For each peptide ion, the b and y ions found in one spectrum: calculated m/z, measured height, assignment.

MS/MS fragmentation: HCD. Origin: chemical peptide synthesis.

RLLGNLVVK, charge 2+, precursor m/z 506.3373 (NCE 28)
147.113 = 85 [y1+]
246.181 = 97 [y2+]
270.192 = 1 [b2+]
277.674 = 3 [b5++]
334.216 = 30 [b6++]
345.250 = 9 [y3+]
383.277 = 2 [b3+]
383.750 = 22 [b7++]
433.285 = 3 [b8++]
440.298 = 1 [b4+]
458.334 = 2 [y4+]
554.341 = 38 [b5+]
629.398 = 2 [y6+]
667.425 = 77 [b6+]
742.482 = 2 [y7+]
766.493 = 100 [b7+]
855.566 = 3 [y8+]
865.562 = 50 [b8+]

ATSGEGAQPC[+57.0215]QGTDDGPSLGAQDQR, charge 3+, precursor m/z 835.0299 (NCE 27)
173.092 = 3 [b2+]
175.119 = 4 [y1+]
303.178 = 23 [y2+]
317.146 = 2 [b4+]
394.206 = 3 [y7++]
418.204 = 9 [y3+]
446.188 = 8 [b5+]
486.249 = 21 [y9++]
503.210 = 5 [b6+]
514.760 = 8 [y10++]
546.263 = 16 [y4+]
572.273 = 2 [y11++]
574.247 = 12 [b7+]
617.300 = 15 [y5+]
629.787 = 1 [y12++]
674.322 = 100 [y6+]
702.305 = 45 [b8+]
708.821 = 3 [y14++]
772.850 = 5 [y15++]
787.406 = 16 [y7+]
799.358 = 2 [b9+]
852.866 = 3 [y16++]
874.438 = 9 [y8+]
901.392 = 94 [y17++]
959.389 = 4 [b10+]
965.421 = 3 [y18++]
971.490 = 17 [y9+]
1028.512 = 16 [y10+]
1087.447 = 5 [b11+]
1143.539 = 7 [y11+]
1245.516 = 2 [b13+]
1258.566 = 6 [y12+]
1416.635 = 6 [y14+]
1475.570 = 3 [b15+]
1532.592 = 4 [b16+]
1544.694 = 2 [y15+]

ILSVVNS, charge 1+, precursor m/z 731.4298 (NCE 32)
220.093 = 50 [y2+]
227.175 = 100 [b2+]
314.207 = 98 [b3+]
319.161 = 33 [y3+]
413.276 = 44 [b4+]
512.344 = 26 [b5+]

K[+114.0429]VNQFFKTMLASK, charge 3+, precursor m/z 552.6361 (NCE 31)
147.113 = 44 [y1+]
234.145 = 42 [y2+]
305.182 = 24 [y3+]
342.214 = 13 [b2+]
389.728 = 11 [y7++]
418.266 = 19 [y4+]
456.257 = 5 [b3+]
463.262 = 9 [y8++]
536.797 = 13 [y9++]
549.307 = 20 [y5+]
554.301 = 7 [b8++]
584.315 = 21 [b4+]
600.826 = 9 [y10++]
619.821 = 6 [b9++]
650.354 = 73 [y6+]
657.847 = 100 [y11++]
707.382 = 46 [y12++]
711.882 = 5 [b11++]
731.383 = 23 [b5+]
778.449 = 38 [y7+]
878.452 = 11 [b6+]
925.518 = 25 [y8+]
1072.586 = 12 [y9+]